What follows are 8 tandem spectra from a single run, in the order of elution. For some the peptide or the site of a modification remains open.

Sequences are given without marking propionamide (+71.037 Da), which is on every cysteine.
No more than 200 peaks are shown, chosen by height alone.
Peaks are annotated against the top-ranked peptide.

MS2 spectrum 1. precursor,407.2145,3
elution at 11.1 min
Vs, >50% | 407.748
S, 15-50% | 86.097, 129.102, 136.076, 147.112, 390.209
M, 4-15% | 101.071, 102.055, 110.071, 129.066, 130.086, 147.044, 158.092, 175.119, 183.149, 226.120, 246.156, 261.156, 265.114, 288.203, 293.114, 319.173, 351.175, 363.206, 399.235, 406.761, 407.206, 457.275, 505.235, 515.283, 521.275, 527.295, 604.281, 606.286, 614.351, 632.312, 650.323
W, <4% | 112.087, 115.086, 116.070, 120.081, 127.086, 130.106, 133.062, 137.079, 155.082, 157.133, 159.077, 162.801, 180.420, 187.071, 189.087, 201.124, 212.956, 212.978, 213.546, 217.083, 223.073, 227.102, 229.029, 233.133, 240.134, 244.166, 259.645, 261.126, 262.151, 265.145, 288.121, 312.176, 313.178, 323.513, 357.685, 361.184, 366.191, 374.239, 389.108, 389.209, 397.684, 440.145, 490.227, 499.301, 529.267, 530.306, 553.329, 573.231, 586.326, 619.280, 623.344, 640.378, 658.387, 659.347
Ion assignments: imm. E 102.055 | imm. R-NH3 112.087 | y1-NH3+ 158.092 | y1+ 175.119 | y3+ 319.173 | y4+ 390.209 | y5+ 505.235 | b5+ 515.283 | y6+ 606.286 | b6+ 614.351
Sequences that fit:
1. KVTGEVTDASGR (fairly confident)
PTMs: none | Calculated monoisotopic mass: 1218.6204 Da | Bonds covered: 6 of 11

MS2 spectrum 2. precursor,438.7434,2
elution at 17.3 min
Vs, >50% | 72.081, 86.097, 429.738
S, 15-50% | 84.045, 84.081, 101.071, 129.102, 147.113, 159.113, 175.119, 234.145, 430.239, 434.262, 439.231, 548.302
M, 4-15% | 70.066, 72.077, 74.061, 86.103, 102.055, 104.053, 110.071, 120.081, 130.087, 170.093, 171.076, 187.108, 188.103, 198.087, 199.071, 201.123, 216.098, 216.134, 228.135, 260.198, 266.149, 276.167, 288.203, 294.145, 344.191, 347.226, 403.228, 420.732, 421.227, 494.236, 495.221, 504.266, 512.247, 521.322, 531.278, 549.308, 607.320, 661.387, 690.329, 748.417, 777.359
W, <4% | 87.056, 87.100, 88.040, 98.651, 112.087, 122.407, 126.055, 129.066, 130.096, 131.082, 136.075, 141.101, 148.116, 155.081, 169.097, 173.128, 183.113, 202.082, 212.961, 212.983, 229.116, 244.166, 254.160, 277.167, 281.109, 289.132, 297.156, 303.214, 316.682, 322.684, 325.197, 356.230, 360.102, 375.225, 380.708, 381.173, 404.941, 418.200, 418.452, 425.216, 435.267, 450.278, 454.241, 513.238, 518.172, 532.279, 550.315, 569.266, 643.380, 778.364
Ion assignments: imm. Q-NH3 84.045 | imm. K-NH3 84.081 | imm. L/I 86.097 | imm. N 87.056 | imm. L/I isotope 87.100 | a1+ 101.071 | y1-H2O+ 129.102 | y1-NH3+ 130.087 | y1+ 147.113 | y1+ isotope 148.116 | SL-CO internal 173.128 | SL-H2O internal 183.113 | a2+ 188.103 | b2-H2O+ 198.087 | b2-NH3+ 199.071 | SL internal 201.123 | NS internal 202.082 | b2+ 216.098 | y2-H2O+ 216.134 | LN internal 228.135 | y2+ 234.145 | y6-NH3++ 322.684 | y3+ 347.226 | b4-H2O+ 425.216 | p-H2O++ 429.738 | p-H2O++ isotope 430.239 | y4+ 434.262 | y4+ isotope 435.267 | b5-H2O+ 512.247 | y5-NH3+ 531.278 | y5-NH3+ isotope 532.279 | y5+ 548.302 | y5+ isotope 549.308 | y5+ 2nd isotope 550.315 | y6-H2O+ 643.380 | y6+ 661.387 | y7+ 748.417
Sequences that fit:
1. QSLNSLSK (confident)
PTMs: none | Calculated monoisotopic mass: 875.4712 Da | Bonds covered: 7 of 7
Further peaks fit a co-eluting peptide: RPAEDM[Oxidation]EEEQAFKR (4+), giving y1+ 175.119 | b2+ 254.160 | y2+ 303.214 | b3+ 325.197 | b4+ 454.241 | y4+ 521.322 | b5+ 569.266

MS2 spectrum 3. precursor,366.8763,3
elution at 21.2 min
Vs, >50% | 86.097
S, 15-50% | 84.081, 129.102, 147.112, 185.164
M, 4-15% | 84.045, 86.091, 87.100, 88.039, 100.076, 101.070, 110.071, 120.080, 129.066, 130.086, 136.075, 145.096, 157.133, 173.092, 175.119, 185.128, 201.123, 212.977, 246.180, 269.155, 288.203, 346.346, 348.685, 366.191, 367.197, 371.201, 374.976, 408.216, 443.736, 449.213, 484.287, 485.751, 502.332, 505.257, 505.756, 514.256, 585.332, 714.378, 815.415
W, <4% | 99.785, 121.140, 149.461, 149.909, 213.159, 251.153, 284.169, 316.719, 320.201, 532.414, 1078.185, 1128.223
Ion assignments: imm. E-H2O 84.045 | imm. K-NH3 84.081 | imm. L/I 86.097 | imm. L/I isotope 87.100 | imm. H 110.071 | y1-H2O+ 129.102 | y1-NH3+ 130.086 | AT-CO internal 145.096 | y1+ 147.112 | LA-CO internal 157.133 | AT internal 173.092 | LA internal 185.128 | a2+ 185.164 | LS internal 201.123 | b2+ 213.159 | y2+ 284.169 | y6-H2O++ 348.685 | y3+ 371.201 | y7++ 408.216 | y8++ 443.736 | y4+ 484.287 | y5+ 585.332 | y6+ 714.378 | y7+ 815.415
Sequences that fit:
1. VLATETLSHK (confident)
PTMs: none | Calculated monoisotopic mass: 1097.6081 Da | Bonds covered: 8 of 9

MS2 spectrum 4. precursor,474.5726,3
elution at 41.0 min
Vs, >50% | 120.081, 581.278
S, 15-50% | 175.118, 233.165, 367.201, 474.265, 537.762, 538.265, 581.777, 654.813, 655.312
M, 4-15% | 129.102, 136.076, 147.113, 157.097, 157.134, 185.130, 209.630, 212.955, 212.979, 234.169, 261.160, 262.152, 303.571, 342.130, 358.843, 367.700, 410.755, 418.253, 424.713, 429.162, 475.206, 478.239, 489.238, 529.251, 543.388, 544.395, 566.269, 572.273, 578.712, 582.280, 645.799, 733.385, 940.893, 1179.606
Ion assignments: imm. F 120.081 | y1+ 175.118 | y3++ 209.630 | a2+ 233.165 | a2+ isotope 234.169 | b2+ 261.160 | PED internal 342.130 | y9+++ 358.843 | y6++ 367.201 | y6++ isotope 367.700 | y3+ 418.253 | y7++ 424.713 | SPED internal 429.162 | y8++ 489.238 | y9-NH3++ 529.251 | y9++ 537.762 | y9++ isotope 538.265 | y10-H2O++ 572.273 | y10++ 581.278 | y10++ isotope 581.777 | y10++ 2nd isotope 582.280 | y11-H2O++ 645.799 | y11++ 654.813 | y11++ isotope 655.312 | y6+ 733.385
Sequences that fit:
1. IFSPEDISDSRR (confident)
PTMs: none | Calculated monoisotopic mass: 1420.6947 Da | Bonds covered: 8 of 11

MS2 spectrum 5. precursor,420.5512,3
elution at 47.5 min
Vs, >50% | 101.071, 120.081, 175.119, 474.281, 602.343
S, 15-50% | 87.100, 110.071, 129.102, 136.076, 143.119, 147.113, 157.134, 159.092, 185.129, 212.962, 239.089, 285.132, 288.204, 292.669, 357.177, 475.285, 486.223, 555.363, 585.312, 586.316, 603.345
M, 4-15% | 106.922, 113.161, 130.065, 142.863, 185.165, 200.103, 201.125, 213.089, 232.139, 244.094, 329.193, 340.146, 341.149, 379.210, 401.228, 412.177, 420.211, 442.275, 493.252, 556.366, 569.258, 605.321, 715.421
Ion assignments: imm. Q 101.071 | imm. W 159.092 | y1+ 175.119 | AQ internal 200.103 | a2+ 201.125 | DQ internal 244.094 | y2+ 288.204 | b3-NH3+ 340.146 | b3+ 357.177 | y6-NH3++ 379.210 | y3+ 474.281 | y3+ isotope 475.285 | b4+ 486.223 | b5-H2O+ 569.258 | y4-NH3+ 585.312 | y4-NH3+ isotope 586.316 | y4+ 602.343 | y4+ isotope 603.345
Sequences that fit:
1. LDQETAQWLR (confident)
PTMs: none | Calculated monoisotopic mass: 1258.6306 Da | Bonds covered: 6 of 9

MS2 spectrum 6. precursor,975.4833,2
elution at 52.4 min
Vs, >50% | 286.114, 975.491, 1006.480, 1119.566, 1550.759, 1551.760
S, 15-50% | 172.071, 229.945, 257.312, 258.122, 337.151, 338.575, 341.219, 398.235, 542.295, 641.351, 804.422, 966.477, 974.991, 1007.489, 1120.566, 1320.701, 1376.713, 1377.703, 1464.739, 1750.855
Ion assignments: nothing assigned
Sequences that fit: not identified

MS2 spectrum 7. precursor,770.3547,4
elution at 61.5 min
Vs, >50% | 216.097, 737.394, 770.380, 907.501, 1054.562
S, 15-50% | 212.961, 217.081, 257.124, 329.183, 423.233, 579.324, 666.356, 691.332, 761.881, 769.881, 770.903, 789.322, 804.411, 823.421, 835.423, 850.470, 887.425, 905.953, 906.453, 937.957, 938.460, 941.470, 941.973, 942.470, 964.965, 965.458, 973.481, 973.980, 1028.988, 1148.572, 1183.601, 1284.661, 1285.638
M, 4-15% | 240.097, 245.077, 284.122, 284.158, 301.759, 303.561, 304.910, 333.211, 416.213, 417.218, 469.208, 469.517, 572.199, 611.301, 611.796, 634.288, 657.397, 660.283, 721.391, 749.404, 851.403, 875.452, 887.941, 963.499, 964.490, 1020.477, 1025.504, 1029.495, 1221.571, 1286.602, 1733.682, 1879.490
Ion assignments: b2+ 216.097 | b3+ 329.183 | y3+ 333.211 | b4+ 416.213 | y6-CH4SO+ 657.397 | b6+ 660.283 | y6+ 721.391 | y13++ 749.404 | b7+ 789.322 | y7+ 835.423 | y15++ 887.425 | y16-CH4SO++ 905.953 | y16-CH4SO++ isotope 906.453 | y16++ 937.957 | y16++ isotope 938.460 | y8+ 963.499 | y17-H2O++ 964.490 | y17-NH3++ 964.965 | y17++ 973.481 | y17++ isotope 973.980 | y18-NH3++ 1028.988 | y18-NH3++ isotope 1029.495 | y10+ 1148.572 | y11+ 1285.638
Sequences that fit:
1. TNISDEESEQATEM[Oxidation]LVHNAQNLM[Oxidation]QSVK (confident)
PTMs: oxidation on M14 and oxidation on M23 | Calculated monoisotopic mass: 3077.3918 Da | Bonds covered: 15 of 26
Further peaks fit a co-eluting peptide: ANATEFGLASGVFTR (2+), giving b3+ 257.124 | y3+ 423.233 | y5+ 579.324 | y6+ 666.356 | y7+ 737.394 | y9+ 907.501 | y10+ 1054.562 | y12+ 1284.661

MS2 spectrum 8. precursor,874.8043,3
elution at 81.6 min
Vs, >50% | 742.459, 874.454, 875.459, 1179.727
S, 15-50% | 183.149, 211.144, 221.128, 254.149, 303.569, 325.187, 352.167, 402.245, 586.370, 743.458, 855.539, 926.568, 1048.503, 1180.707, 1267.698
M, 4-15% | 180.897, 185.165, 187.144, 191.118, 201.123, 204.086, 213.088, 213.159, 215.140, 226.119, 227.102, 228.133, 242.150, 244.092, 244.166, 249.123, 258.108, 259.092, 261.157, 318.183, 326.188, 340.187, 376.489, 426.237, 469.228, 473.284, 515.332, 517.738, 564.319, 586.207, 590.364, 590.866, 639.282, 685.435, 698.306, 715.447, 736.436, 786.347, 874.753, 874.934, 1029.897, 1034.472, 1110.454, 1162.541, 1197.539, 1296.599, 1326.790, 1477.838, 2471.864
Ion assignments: a2+ 221.128 | GVA internal 228.133 | ALG internal 242.150 | b2+ 249.123 | PGV internal 254.149 | PGVA internal 325.187 | PGVA internal isotope 326.188 | y4+ 402.245 | y5+ 473.284 | y6+ 586.370 | y13++ 590.364 | y13++ isotope 590.866 | y7+ 685.435 | y8+ 742.459 | y8+ isotope 743.458 | y9+ 855.539 | y10+ 926.568 | b10+ 1034.472 | y13+ 1179.727 | b11+ 1197.539 | b12+ 1296.599 | y14+ 1326.790
Sequences that fit:
1. TFFPGQGNNAYVFPGVALGVIAGGIR (fairly confident)
PTMs: none | Calculated monoisotopic mass: 2621.3754 Da | Bonds covered: 12 of 25

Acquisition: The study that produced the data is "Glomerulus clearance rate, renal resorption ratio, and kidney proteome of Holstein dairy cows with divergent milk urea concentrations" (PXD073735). The sample is from Bos taurus. The sample: strain: German Holstein; material: kidney cortex and medulla; medium: total mixed ration, 15% crude protein. The digesting enzyme was trypsin. Measured on Q Exactive HF.